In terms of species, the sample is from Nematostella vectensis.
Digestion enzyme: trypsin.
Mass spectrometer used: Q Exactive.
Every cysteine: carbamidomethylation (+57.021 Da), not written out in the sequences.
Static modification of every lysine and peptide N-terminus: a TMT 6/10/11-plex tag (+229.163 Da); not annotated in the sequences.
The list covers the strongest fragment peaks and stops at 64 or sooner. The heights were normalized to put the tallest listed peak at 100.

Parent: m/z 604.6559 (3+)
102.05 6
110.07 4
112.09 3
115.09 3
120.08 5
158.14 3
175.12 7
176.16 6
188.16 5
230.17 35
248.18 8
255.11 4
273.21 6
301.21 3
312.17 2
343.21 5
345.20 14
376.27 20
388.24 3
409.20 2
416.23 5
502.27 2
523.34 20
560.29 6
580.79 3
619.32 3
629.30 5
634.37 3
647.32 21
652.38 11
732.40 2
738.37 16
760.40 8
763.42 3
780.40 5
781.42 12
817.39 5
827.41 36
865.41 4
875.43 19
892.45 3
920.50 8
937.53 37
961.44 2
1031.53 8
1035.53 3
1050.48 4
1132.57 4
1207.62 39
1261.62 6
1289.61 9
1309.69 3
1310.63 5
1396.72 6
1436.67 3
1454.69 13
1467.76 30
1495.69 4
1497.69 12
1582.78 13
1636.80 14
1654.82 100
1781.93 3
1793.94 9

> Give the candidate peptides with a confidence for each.
DASGSIDREEFK
Confidence: 99%
Alternatives: none

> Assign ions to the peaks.
937.53 -> y5; 230.17 -> whole tag; 1467.76 -> y11; 647.32 -> b5; 523.34 -> y2; 376.27 -> y1; 875.43 -> b7; 345.20 -> b1; 781.42 -> y4; 652.38 -> y3; 1289.61 -> b10; 1031.53 -> b8; 920.50 -> y5-NH3; 760.40 -> b6; 1261.62 -> a10; 102.05 -> Imm-E; 560.29 -> b4; 1396.72 -> y10; 416.23 -> b2; 629.30 -> b5-H2O; 120.08 -> Imm-F; 619.32 -> a5; 1035.53 -> y6-NH3; 1309.69 -> y9; 580.79 -> b9^2; 1436.67 -> b11; 388.24 -> a2; 112.09 -> Imm-R-NH3; 634.37 -> y3-H2O; 732.40 -> a6

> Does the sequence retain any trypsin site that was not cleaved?
1, located after R8.